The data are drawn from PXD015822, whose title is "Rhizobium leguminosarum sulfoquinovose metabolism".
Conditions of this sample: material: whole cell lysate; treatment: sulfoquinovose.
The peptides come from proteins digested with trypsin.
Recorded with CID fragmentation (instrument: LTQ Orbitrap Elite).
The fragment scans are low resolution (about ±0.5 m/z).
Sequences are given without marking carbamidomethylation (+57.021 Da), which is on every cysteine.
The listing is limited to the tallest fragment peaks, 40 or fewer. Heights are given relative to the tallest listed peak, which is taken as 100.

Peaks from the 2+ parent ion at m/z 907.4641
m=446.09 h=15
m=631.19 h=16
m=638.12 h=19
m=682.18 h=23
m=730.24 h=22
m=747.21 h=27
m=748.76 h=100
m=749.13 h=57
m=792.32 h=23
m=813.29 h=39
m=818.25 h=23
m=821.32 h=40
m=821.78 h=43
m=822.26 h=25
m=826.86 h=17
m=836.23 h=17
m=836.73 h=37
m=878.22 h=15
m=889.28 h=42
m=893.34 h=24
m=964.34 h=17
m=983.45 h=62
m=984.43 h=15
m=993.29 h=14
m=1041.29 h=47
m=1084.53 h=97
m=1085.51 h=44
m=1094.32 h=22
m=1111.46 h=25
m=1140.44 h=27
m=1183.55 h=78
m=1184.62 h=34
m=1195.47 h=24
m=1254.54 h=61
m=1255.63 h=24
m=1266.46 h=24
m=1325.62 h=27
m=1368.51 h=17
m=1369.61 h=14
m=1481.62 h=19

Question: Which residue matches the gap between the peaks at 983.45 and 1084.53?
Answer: The step is 101.08; threonine (T) has residue mass 101.05 and matches it.

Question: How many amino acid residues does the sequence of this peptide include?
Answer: Number of residues: 19.

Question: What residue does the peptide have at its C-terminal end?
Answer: R, that is, arginine.

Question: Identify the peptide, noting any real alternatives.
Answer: GDMGGAAAVTGLMHVLASR
P(correct): 90%

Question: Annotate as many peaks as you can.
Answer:
1084.53	y10
1183.55	y11
983.45	y9
1254.54	y12
1085.51	y10 M+1
821.78	y17++
813.29	y7
1184.62	y11 M+1
1325.62	y13
1255.63	y12 M+1
682.18	y6
730.24	b9
1481.62	b16
1368.51	b15
631.19	b8
446.09	y4
984.43	y9 M+1
1369.61	b15 M+1

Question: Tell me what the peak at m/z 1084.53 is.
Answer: m/z 1084.53 is due to y10, that is, the last 10 residues (TGLMHVLASR), charge 1+.